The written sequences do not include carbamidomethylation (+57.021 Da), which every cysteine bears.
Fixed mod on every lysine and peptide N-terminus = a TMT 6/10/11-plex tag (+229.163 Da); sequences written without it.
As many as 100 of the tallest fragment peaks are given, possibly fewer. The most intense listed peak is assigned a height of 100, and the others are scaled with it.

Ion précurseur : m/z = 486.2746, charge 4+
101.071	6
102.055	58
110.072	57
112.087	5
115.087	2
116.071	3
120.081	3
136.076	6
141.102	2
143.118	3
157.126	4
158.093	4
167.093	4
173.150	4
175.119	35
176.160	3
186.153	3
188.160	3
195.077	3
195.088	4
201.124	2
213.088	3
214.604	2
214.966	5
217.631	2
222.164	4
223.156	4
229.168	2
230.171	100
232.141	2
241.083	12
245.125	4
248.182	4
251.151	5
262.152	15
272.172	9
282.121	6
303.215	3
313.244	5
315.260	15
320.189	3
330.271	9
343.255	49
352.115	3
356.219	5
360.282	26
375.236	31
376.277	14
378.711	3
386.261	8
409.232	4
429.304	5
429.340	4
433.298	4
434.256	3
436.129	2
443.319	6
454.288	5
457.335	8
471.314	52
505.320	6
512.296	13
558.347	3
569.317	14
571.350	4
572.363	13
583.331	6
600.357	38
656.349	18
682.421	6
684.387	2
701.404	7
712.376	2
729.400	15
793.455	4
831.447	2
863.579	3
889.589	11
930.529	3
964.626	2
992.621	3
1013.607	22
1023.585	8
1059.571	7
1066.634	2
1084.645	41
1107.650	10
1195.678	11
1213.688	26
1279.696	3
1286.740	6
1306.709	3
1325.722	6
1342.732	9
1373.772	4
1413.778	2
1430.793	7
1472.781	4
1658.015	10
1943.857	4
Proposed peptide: LQEEEAKSGHLSR
Confidence: 0.99
Also possible: none found
PTMs: only the fixed ones | Chemical formula: C77[13C]8H142N22[15N]2O27 | Calculated mass: 1941.0685 Da | Share of listed intensity explained: 72% | Bond coverage: 12 of 12 | From protein: Filamin A-interacting protein 1-like (FILIP1L, Q4L180) | Protein positions: 705-717 | Taxon: Homo sapiens | Order taken from the database: none
Assignments:
101.071: imm Q
102.055: imm E
110.072: imm H
112.087: imm R-NH3
158.093: y1-NH3
167.093: internal-GH-CO
175.119: y1
195.088: internal-GH
201.124: internal-LS
223.156: internal-HL-CO
230.171: cleaved tag
245.125: y2-NH3
251.151: internal-HL
262.152: y2
282.121: internal-SGH
315.260: a1
343.255: b1
375.236: y3
429.304: internal-AK
443.319: a2
454.288: b2-NH3
471.314: b2
512.296: y4
558.347: internal-EAK
569.317: y5
572.363: a3
583.331: b3-NH3
600.357: b3
656.349: y6
701.404: a4
712.376: b4-NH3
729.400: b4
1013.607: y7
1066.634: y8-H2O
1084.645: y8
1195.678: y9-H2O
1213.688: y9
1286.740: b7
1342.732: y10
1373.772: b8
1413.778: b9-NH3
1430.793: b9

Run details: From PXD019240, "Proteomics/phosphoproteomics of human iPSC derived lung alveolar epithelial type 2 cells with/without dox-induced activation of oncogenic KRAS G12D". Material from Homo sapiens was analysed. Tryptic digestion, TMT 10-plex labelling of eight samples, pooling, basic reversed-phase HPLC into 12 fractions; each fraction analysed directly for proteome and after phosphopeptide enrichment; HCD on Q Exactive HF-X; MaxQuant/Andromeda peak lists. Sample conditions: strain: iPSC line with NKX2-1 GFP and SFTPC tdTomato reporters; material: iPSC-derived alveolar epithelial type 2 cells; genotype: doxycycline-inducible KRAS G12D in AAVS1; extract: whole proteome; tmt mix: doxycycline vs vehicle. Proteins were proteolysed with trypsin. The data come from Q Exactive HF-X. Charge deconvolution was applied to those fragments whose charge was readable.